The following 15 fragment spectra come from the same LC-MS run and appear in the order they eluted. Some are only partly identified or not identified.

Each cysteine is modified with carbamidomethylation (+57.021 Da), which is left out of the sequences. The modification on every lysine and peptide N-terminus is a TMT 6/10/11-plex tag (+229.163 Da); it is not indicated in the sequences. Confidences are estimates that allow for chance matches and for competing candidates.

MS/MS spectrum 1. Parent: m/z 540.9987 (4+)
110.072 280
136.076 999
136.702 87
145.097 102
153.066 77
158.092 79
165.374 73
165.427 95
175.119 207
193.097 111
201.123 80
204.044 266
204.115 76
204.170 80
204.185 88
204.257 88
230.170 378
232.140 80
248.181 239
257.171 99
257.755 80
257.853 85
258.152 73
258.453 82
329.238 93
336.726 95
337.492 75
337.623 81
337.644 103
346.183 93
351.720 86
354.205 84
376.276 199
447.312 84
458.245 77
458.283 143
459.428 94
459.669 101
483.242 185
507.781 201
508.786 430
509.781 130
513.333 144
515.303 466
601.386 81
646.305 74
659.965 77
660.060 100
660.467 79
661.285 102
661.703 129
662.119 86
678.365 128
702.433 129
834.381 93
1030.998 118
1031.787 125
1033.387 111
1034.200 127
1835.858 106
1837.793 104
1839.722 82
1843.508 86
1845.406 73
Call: VEGYSGTAGDSM[+15.9949]NYHNGR at M+1
How sure: 98%
Mods: oxidation on M12
Calculated mass: 2158.9541 Da
Bond coverage: 9 of 17
Annotation: y1 175.119, y2 232.140, y3 346.183, y4 483.242, y5 646.305, b1 329.238, b2 458.283, b3 515.303, b4 678.365, y1-NH3 158.092, Imm-H 110.072, Imm-Y 136.076, tag ion 230.170

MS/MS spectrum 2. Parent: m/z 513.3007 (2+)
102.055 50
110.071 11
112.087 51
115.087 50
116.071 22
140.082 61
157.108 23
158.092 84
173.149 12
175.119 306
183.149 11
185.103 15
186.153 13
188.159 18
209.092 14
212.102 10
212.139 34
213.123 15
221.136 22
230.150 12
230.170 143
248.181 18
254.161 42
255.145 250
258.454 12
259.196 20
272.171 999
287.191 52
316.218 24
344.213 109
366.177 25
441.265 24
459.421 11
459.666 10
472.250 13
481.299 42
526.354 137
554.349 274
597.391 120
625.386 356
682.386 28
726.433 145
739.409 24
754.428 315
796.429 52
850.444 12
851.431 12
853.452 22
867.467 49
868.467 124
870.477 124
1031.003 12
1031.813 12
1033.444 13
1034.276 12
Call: GGPLAEPR
How sure: 99%
Mods: only the fixed ones
Calculated mass: 1024.5868 Da
Error: +0.0 ppm
Bond coverage: 7 of 7
Annotation: y1 175.119, y2 272.171, y4 472.250, y6 682.386, y7 739.409, b1 287.191, b2 344.213, b3 441.265, b4 554.349, b5 625.386, b6 754.428, y1-H2O 157.108, y1-NH3 158.092, y2-H2O 254.161, y2-NH3 255.145, a1 259.196, a2 316.218, a4 526.354, a5 597.391, a6 726.433, Imm-E 102.055, Imm-R-NH3 112.087, tag ion 230.170

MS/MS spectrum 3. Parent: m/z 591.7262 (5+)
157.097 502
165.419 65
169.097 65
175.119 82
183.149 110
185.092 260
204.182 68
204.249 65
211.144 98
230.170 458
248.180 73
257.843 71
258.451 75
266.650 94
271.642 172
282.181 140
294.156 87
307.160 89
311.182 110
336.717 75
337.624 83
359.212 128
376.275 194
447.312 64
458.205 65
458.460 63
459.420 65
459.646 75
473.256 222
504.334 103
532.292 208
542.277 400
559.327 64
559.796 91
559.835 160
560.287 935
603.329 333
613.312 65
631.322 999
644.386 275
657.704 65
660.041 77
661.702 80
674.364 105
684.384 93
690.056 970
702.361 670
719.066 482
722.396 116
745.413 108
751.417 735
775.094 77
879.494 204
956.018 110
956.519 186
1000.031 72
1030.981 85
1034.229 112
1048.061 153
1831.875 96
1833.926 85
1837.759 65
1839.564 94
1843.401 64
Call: ENSAAPSPGRPQSASPAKEEQK at M+1
How sure: 99%
Mods: only the fixed ones
Calculated mass: 2952.5873 Da
Bond coverage: 12 of 21
Annotation: y1 376.275, y2 504.334, y7^2 644.386, y12^2 879.494, y14^3 657.704, y15^3 690.056, y16^3 719.066, y17^3 751.417, y18^3 775.094, b1 359.212, b2 473.256, b3 560.287, b4 631.322, b5 702.361, b3-H2O 542.277, b4-H2O 613.312, a3 532.292, a4 603.329, a5 674.364, int PS-CO 157.097, int AP 169.097, int PS 185.092, int PGR 311.182, tag ion 230.170

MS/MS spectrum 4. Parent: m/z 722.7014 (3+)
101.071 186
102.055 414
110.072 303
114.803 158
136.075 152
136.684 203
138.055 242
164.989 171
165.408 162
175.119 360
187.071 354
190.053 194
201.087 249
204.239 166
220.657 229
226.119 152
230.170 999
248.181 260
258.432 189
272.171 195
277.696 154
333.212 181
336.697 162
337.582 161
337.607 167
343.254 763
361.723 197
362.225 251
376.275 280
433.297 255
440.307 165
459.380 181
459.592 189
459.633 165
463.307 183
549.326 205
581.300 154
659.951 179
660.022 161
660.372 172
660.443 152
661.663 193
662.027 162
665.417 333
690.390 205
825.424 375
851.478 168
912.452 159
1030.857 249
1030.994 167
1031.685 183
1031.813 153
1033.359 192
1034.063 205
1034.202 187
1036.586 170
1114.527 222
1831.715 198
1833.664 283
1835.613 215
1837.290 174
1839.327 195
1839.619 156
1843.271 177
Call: LPPQGEAEGGSSPSGPNTPR at M+2
How sure: 90%
Mods: only the fixed ones
Calculated mass: 2163.0759 Da
Bond coverage: 8 of 19
Annotation: y1 175.119, y2 272.171, y8 825.424, y9 912.452, b1 343.254, b2 440.307, b4 665.417, b6 851.478, Imm-Q 101.071, Imm-E 102.055, tag ion 230.170

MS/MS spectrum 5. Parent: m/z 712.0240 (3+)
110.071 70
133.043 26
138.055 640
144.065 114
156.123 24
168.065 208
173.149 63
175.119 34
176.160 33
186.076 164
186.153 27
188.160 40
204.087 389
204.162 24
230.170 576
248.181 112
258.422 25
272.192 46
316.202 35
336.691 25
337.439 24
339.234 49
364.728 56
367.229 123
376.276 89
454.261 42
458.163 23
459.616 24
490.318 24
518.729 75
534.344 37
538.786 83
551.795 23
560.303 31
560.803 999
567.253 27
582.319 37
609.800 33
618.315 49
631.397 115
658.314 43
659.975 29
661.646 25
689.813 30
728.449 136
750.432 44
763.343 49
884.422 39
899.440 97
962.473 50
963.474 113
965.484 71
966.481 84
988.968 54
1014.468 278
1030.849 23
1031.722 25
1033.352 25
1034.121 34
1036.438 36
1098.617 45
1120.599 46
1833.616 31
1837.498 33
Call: HSQTTDDPLCPPGTK with a sodium ion in place of a proton (+21.982 Da) (unlocalised)
How sure: 90%
Annotation: y1 376.276, y3 534.344, y4 631.397, y4^2 316.202, y5 728.449, y5^2 364.728, y8 1098.617, y9^2 618.315, y14^2 884.422, b1 367.229, b2 454.261, b3 582.319, b6 899.440, b7^2 518.729, b8^2 567.253, y9-NH3^2 609.800, a1 339.234, Imm-H 110.071, Imm-C(cam) 133.043, tag ion 230.170

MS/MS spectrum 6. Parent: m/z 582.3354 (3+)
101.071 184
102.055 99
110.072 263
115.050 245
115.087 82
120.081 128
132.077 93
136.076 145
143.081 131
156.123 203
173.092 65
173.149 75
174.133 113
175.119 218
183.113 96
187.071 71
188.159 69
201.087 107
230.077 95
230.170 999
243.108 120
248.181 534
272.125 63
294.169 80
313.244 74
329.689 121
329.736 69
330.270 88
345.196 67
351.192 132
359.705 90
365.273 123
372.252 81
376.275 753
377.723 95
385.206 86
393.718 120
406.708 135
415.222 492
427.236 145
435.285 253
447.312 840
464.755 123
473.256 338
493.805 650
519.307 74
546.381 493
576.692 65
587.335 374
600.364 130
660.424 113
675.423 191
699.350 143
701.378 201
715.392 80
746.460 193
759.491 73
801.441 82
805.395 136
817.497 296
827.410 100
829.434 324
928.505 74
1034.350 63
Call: DVVGNDVATILSRR at M+1
How sure: 60%
Other contenders: something unlisted (40%)
Annotation: y1 175.119, b1 345.196, b4 600.364, b6 829.434, b7 928.505, a6 801.441

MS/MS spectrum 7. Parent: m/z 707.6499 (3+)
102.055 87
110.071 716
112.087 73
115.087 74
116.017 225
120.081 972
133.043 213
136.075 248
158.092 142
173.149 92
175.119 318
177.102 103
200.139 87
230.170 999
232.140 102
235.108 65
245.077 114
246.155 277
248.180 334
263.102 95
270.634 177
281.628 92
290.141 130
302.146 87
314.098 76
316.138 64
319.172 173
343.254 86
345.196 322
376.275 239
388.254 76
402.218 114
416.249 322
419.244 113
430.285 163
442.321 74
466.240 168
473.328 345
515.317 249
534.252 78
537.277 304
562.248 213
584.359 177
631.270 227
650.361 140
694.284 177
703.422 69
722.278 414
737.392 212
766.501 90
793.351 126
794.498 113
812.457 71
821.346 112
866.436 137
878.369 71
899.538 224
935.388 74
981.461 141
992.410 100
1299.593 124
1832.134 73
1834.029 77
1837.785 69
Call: N[+0.9840]GCCVGGGFDESLAFSGR at M+1
How sure: 90%
Mods: deamidation on N1
Calculated mass: 2118.9302 Da
Bond coverage: 17 of 17
Annotation: y1 175.119, y2 232.140, y3 319.172, y4 466.240, y5 537.277, y6 650.361, y7 737.392, y8 866.436, y9 981.461, y13 1299.593, b1 345.196, b2 402.218, b3 562.248, b4 722.278, b5 821.346, b6 878.369, b7 935.388, b8 992.410, y1-NH3 158.092, y3-NH3 302.146, a3 534.252, a4 694.284, a5 793.351, Imm-E 102.055, Imm-R-NH3 112.087, Imm-F 120.081, Imm-C(cam) 133.043, tag ion 230.170

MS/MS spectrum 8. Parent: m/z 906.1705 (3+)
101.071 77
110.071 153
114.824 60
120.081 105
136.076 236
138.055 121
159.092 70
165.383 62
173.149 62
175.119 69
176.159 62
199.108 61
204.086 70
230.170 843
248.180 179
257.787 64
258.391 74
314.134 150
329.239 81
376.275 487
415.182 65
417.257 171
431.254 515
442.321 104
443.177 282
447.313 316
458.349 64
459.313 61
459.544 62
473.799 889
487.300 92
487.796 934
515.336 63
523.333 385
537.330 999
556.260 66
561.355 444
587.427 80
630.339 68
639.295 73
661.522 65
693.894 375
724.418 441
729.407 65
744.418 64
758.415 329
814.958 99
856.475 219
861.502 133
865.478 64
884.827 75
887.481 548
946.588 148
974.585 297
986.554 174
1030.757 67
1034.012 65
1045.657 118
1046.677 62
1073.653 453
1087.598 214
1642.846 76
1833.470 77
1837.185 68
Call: KCNLVPTDEITVYYNAK at M+1
How sure: 99%
Mods: only the fixed ones
Calculated mass: 2714.4922 Da
Bond coverage: 13 of 16
Annotation: y1 376.275, y2 447.313, y3 561.355, y4 724.418, y5 887.481, y6 986.554, y7 1087.598, y12 1642.846, b1 587.427, b3 861.502, b3^2 431.254, b4 974.585, b4^2 487.796, b5 1073.653, b5^2 537.330, b8^2 693.894, b9^2 758.415, b10^2 814.958, b11^2 865.478, b11-H2O^2 856.475, a4 946.588, a5 1045.657, int PT 199.108, int PTD 314.134, int PTDE 443.177, int PTDEI 556.260, Imm-Y 136.076, tag ion 230.170

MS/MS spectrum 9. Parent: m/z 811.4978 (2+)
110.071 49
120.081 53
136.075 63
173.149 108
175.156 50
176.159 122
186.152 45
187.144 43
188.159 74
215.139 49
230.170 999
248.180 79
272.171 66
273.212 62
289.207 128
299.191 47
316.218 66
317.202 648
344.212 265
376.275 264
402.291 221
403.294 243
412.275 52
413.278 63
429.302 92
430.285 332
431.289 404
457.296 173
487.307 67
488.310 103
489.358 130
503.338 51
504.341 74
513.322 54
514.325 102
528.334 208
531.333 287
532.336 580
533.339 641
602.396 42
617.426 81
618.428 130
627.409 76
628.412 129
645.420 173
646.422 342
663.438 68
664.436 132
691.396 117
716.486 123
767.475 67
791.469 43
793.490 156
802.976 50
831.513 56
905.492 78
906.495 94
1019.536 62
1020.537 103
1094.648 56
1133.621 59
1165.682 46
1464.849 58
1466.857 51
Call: NLAYVDNILK at M+1
How sure: 90%
Mods: only the fixed ones
Calculated mass: 1619.9652 Da
Bond coverage: 9 of 9
Annotation: y1 376.275, y2 489.358, y4 716.486, y5 831.513, b1 344.212, b2 457.296, b3 528.334, b4 691.396, b6 905.492, b7 1019.536, a1 316.218, a2 429.302, Imm-Y 136.075, tag ion 230.170, b6+i 906.495, b7+i 1020.537

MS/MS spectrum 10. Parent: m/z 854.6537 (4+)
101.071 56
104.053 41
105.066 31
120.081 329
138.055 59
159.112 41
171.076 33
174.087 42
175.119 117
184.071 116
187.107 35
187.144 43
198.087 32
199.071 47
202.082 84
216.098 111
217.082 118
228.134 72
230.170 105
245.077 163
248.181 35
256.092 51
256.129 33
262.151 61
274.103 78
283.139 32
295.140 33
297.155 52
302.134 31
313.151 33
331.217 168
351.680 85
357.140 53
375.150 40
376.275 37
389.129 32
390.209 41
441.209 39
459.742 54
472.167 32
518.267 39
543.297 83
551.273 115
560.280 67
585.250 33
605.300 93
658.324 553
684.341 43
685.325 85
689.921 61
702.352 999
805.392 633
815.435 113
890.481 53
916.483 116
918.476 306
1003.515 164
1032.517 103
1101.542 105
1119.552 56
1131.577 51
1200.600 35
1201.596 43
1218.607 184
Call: TPDDFLNSVDEMDTGDTISQSTLPSQQSR at M+2
How sure: 99%
Mods: only the fixed ones
Calculated mass: 3412.5779 Da
Bond coverage: 17 of 28
Annotation: y1 175.119, y2 262.151, y3 390.209, y4 518.267, y5 605.300, y6 702.352, y6^2 351.680, y7 815.435, y8 916.483, y9 1003.515, y10 1131.577, b1 331.217, b3 543.297, b4 658.324, b5 805.392, b6 918.476, b7 1032.517, b8 1119.552, y6-H2O 684.341, y6-NH3 685.325, b8-H2O 1101.542, b9-H2O 1200.600, b9-NH3 1201.596, a6 890.481, int SV-CO 159.112, int NS-CO 174.087, int NS-H2O 184.071, int SV 187.107, int SQ-H2O 198.087, int DT-H2O 199.071, int NS 202.082, int SQ 216.098, int DT 217.082, int LN 228.134, int DE 245.077, int DTG-H2O 256.092, int DTG 274.103, int PSQ-H2O 295.140, int SVD 302.134, int PSQ 313.151, int TGDT 375.150, int DTGD 389.129, int PSQQ 441.209, Imm-Q 101.071, Imm-M 104.053, Imm-F 120.081, tag ion 230.170

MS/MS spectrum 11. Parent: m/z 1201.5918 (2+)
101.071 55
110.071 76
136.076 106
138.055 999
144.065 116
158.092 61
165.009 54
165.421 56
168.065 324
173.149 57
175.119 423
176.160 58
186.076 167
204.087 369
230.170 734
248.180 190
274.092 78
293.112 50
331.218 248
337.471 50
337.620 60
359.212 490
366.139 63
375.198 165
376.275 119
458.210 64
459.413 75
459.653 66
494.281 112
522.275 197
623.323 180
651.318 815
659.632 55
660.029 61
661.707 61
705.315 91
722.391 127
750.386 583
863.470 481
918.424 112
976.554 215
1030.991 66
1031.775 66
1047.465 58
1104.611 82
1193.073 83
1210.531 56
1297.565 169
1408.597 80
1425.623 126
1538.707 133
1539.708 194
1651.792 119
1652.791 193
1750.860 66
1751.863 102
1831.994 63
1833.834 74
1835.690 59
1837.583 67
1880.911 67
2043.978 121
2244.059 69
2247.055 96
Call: EYEVLLQSYENVSNEAER at M+1
How sure: 99%
Mods: only the fixed ones
Calculated mass: 2400.1648 Da
Bond coverage: 13 of 17
Annotation: y1 175.119, y3 375.198, y6 705.315, y8 918.424, y9 1047.465, y10 1210.531, y11 1297.565, y12 1425.623, y13 1538.707, y14 1651.792, y15 1750.860, b1 359.212, b2 522.275, b3 651.318, b4 750.386, b5 863.470, b6 976.554, b7 1104.611, y1-NH3 158.092, y12-NH3 1408.597, b14-NH3 1880.911, a1 331.218, a2 494.281, a3 623.323, a4 722.391, int YE 293.112, Imm-Q 101.071, Imm-Y 136.076, tag ion 230.170, y13+i 1539.708, y14+i 1652.791, y15+i 1751.863

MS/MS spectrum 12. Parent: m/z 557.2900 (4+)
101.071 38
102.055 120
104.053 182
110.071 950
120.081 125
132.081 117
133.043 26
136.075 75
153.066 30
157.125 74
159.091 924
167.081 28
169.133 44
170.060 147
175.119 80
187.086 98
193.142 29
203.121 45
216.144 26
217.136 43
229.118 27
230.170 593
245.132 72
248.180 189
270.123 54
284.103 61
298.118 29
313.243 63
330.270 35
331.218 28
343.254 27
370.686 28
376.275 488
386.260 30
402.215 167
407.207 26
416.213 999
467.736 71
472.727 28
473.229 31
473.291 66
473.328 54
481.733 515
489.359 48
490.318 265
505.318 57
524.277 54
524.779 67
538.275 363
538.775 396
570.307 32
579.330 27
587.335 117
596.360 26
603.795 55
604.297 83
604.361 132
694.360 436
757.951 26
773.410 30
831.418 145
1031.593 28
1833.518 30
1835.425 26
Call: TFTDHMLMVEWNNK at M+2
How sure: 99%
Mods: only the fixed ones
Calculated mass: 2223.1222 Da
Bond coverage: 10 of 13
Annotation: y1 376.275, y2 490.318, y3 604.361, b1 331.218, b3 579.330, b4 694.360, b5 831.418, b5^2 416.213, b6^2 481.733, b7^2 538.275, b8^2 603.795, y2-NH3 473.291, y3-NH3 587.335, y4-NH3 773.410, b5-H2O^2 407.207, b6-H2O^2 472.727, int ML-CO 217.136, int VE 229.118, int ML 245.132, Imm-E 102.055, Imm-M 104.053, Imm-H 110.071, Imm-F 120.081, Imm-W 159.091, tag ion 230.170, b6-H2O^2+i 473.229, b7^2+i 538.775, b8^2+i 604.297

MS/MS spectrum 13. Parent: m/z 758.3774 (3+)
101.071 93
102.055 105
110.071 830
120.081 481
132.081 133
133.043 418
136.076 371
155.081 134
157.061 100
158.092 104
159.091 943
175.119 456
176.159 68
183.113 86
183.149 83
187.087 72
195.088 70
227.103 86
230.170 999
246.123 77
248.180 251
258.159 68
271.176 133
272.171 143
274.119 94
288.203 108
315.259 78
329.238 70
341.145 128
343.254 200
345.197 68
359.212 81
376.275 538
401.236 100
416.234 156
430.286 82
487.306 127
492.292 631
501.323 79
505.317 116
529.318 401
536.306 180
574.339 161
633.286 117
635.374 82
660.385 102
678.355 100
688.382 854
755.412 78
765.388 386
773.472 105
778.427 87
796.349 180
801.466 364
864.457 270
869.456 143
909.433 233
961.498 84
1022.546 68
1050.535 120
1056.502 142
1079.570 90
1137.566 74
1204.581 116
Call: LSGSNLCSSSWVSADGFLR at M+1
How sure: 99%
Mods: only the fixed ones
Calculated mass: 2271.1157 Da
Bond coverage: 15 of 18
Annotation: y1 175.119, y2 288.203, y4 492.292, y6 678.355, y7 765.388, y8 864.457, y9 1050.535, y10 1137.566, b1 343.254, b2 430.286, b3 487.306, b4 574.339, b5 688.382, b6 801.466, b7 961.498, y1-NH3 158.092, y2-NH3 271.176, b10-H2O 1204.581, a1 315.259, a5 660.385, a6 773.472, int SW-CO 246.123, int SW 274.119, Imm-F 120.081, Imm-C(cam) 133.043, Imm-W 159.091, tag ion 230.170

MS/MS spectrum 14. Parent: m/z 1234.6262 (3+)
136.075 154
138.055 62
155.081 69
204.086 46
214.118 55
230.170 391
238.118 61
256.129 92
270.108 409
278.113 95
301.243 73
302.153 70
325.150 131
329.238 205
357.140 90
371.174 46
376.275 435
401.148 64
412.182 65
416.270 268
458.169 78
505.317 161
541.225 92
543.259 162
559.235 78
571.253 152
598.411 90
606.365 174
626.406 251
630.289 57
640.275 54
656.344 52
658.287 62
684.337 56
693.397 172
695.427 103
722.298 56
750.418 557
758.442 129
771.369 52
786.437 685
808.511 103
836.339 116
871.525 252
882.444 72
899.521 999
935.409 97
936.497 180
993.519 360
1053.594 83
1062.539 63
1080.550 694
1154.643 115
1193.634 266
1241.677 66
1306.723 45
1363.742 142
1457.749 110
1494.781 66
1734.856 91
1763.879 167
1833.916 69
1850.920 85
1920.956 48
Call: VSPICLPGTSSEYNVSP[+15.9949]GDMGLISGWGSTEK at M+2
How sure: 85%
Other contenders: something unlisted (15%)
Mods: oxidation on P17
Calculated mass: 3698.8214 Da
Bond coverage: 24 of 30
Annotation: y1 376.275, y2 505.317, y3 606.365, y4 693.397, y5 750.418, y6 936.497, y7 993.519, y8 1080.550, y9 1193.634, y10 1306.723, y11 1363.742, y12 1494.781, b1 329.238, b2 416.270, b4 626.406, b5 786.437, b6 899.521, b8 1053.594, b9 1154.643, b10 1241.677, b12 1457.749, b14 1734.856, b15 1833.916, b16 1920.956, y8-H2O 1062.539, a1 301.243, a4 598.411, a5 758.442, a6 871.525, int PG 155.081, int NV 214.118, int PGT-H2O 238.118, int PGT 256.129, int YN 278.113, int MGL 302.153, int PIC 371.174, int PGTSSE 559.235, Imm-Y 136.075, tag ion 230.170

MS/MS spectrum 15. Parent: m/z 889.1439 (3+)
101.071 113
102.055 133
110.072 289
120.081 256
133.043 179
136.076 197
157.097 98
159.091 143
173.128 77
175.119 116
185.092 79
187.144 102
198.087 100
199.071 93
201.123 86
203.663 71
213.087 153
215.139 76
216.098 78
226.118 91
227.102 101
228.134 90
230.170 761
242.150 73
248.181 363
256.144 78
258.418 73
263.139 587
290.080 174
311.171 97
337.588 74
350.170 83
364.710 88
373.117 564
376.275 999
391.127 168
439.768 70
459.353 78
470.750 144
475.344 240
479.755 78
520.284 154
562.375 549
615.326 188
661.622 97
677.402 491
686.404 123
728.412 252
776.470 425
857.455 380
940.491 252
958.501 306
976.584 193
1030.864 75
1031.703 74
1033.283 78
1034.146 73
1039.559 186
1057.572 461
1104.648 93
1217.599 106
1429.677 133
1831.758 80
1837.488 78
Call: EQQIETVCETIQSLVDSVK at M+1
How sure: 99%
Mods: only the fixed ones
Calculated mass: 2663.4093 Da
Bond coverage: 13 of 18
Annotation: y1 376.275, y2 475.344, y3 562.375, y4 677.402, y5 776.470, y7 976.584, y8 1104.648, b3 615.326, b4 728.412, b5 857.455, b6 958.501, b7 1057.572, b8 1217.599, b6-H2O 940.491, b7-H2O 1039.559, b10-H2O 1429.677, int TV-CO 173.128, int TI-CO 187.144, int QS-H2O 198.087, int TV 201.123, int TI 215.139, int QS 216.098, int QI 242.150, int CE 290.080, int CET-H2O 373.117, int CET 391.127, Imm-Q 101.071, Imm-E 102.055, Imm-C(cam) 133.043, tag ion 230.170

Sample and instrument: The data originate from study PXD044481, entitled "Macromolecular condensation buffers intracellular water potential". Taxonomy: Mus musculus. Digestion enzyme: trypsin. The instrument in this experiment was Q Exactive; ions were fragmented by HCD.